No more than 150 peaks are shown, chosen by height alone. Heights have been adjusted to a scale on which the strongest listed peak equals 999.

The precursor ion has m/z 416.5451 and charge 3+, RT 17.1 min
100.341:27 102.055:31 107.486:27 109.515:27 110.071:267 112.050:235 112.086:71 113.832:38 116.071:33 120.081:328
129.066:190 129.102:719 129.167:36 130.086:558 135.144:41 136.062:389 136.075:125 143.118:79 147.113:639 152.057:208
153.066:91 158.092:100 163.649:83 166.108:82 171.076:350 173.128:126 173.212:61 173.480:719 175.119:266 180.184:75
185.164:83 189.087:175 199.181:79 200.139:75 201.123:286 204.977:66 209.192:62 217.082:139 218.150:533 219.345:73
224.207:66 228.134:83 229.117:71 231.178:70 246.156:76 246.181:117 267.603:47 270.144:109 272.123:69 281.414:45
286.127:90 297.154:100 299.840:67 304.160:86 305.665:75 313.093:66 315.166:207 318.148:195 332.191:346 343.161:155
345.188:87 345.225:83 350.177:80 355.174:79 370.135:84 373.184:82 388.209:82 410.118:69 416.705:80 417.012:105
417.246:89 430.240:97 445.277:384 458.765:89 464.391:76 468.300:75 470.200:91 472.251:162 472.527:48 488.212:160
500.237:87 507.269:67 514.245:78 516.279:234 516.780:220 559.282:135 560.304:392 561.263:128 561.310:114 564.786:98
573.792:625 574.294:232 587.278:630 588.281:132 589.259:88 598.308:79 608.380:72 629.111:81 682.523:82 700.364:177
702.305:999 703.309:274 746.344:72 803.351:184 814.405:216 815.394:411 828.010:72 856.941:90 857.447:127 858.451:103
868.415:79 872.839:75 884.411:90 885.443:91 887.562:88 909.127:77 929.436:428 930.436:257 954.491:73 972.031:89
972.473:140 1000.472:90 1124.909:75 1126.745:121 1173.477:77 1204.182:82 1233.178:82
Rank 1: TDDRTVDINAK, probability 0.99
Mods: none; Calculated mass: 1246.6153 Da; Matched intensity: 37%; From protein: Cof-type HAD-IIB family hydrolase (K1I37_06920, T0BSR1); Residues: 174-184; Organism: Alicyclobacillus acidoterrestris
Marked peaks: 129.10 -> y(1)-H2O; 147.11 -> y(1); 573.79 -> y(10)++; 130.09 -> y(1)-NH3; 218.15 -> y(2); 560.30 -> y(5); 445.28 -> y(4); 332.19 -> y(3); 201.12 -> y(2)-NH3; 516.28 -> y(9)++; 574.29 -> y(10)++ M+1; 516.78 -> y(9)++ M+1; 315.17 -> y(3)-NH3; 803.35 -> b(7); 189.09 -> a(2); 472.25 -> int(DRTV); 488.21 -> b(4); 343.16 -> int(DIN); 217.08 -> b(2); 561.26 -> a(5); 561.31 -> y(5) M+1; 564.79 -> y(10)-H2O++; 470.20 -> b(4)-H2O; 286.13 -> b(5)-H2O++; 458.77 -> y(8)++; 589.26 -> b(5); 373.18 -> int(DRT); 355.17 -> int(DRT-H2O); 200.14 -> y(2)-H2O; 112.09 -> imm(R-NH3); 507.27 -> y(9)-H2O++

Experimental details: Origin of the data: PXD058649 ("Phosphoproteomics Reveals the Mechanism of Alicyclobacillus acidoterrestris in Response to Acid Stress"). The sample derives from Alicyclobacillus acidoterrestris. Conditions of this sample: material: cells; medium: AAM medium. Enzyme used for proteolysis: trypsin. Peptides were fragmented with HCD and the spectra were recorded on Q Exactive HF.